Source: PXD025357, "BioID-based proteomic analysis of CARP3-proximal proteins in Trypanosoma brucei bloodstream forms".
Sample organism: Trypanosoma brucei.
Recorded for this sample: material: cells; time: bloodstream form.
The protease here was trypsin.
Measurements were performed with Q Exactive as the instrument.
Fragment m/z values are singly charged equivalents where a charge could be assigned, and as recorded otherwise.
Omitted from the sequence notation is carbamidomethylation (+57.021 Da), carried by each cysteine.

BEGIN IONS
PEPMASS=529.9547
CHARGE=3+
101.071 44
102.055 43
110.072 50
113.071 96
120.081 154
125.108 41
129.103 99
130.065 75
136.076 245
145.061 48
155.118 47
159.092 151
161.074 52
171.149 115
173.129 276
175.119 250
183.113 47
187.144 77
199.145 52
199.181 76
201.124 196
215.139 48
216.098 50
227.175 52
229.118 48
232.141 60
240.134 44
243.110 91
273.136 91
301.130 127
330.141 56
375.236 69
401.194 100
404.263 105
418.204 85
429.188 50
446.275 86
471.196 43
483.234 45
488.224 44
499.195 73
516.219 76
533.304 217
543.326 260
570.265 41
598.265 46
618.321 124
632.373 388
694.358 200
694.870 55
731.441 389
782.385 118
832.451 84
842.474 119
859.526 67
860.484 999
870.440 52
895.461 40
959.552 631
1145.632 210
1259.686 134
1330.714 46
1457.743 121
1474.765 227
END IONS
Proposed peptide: LSGANWVEVVETKR (confident, 99%)
Formula: C70H114N20O22
Calculated mass: 1586.8417 Da
Mass error: +0.4 ppm
Matched intensity: 65%
Protein match: Flagellar attachment zone protein 1 conserved domain-containing protein (1F7.250, Q586D0)
Residues: 1393-1406
Peak assignments: 860.484 [y7+] | 959.552 [y8+] | 731.441 [y6+] | 632.373 [y5+] | 173.129 [a2+] | 175.119 [y1+] | 1474.765 [y13+] | 533.304 [y4+] | 1145.632 [y9+] | 201.124 [b2+] | 159.092 [imm. W] | 1259.686 [y10+] | 301.130 [int. NW] | 1457.743 [y13-NH3+] | 842.474 [y7-H2O+] | 171.149 [int. VV-CO] | 404.263 [y3+] | 273.136 [int. NW-CO] | 243.110 [int. GAN] | 330.141 [int. SGAN] | 199.145 [int. VV] | 429.188 [int. GANW] | 216.098 [int. SGA] | 229.118 [int. VE] | 145.061 [int. SG] | 183.113 [b2-H2O+] | 1330.714 [y11+] | 240.134 [b3-H2O+] | 102.055 [imm. E]